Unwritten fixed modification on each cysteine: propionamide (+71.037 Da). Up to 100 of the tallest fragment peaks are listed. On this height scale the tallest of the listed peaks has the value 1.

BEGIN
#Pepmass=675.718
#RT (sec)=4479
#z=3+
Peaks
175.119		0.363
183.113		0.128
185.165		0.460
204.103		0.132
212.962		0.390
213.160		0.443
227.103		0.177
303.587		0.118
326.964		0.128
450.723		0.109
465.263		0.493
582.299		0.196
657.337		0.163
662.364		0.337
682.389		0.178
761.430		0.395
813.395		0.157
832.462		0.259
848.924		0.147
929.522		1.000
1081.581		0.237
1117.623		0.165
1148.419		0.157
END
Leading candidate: LVIGQNGILSTPAVSCIIR - highly likely, 90%
PTMs: only the fixed ones
Molecular formula: C89H157N25O26S
Calculated mass: 2024.1452 Da
Bonds covered: 8 of 18
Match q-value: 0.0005
Protein: Phosphoglucomutase-1 (PGM1, Q08DP0)
Location: 86-104
Measured neutral mass: 2024.132 Da
Stretches of unproven order: L1-V2, I3-G7, S10-T11, S15-I18
Peak identities: 175.119 -> y1, 185.165 -> a2, 213.160 -> b2, 465.263 -> y8²⁺, 662.364 -> y5, 682.389 -> b7, 761.430 -> y6, 832.462 -> y7, 929.522 -> y8, 1117.623 -> y10

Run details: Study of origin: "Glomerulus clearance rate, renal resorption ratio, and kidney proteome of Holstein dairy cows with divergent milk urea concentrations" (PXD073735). Taxonomy: Bos taurus. Conditions of this sample: strain: German Holstein; material: kidney cortex and medulla; medium: total mixed ration, 15% crude protein. Digestion of the proteins employed trypsin. Acquisition instrument: Q Exactive HF.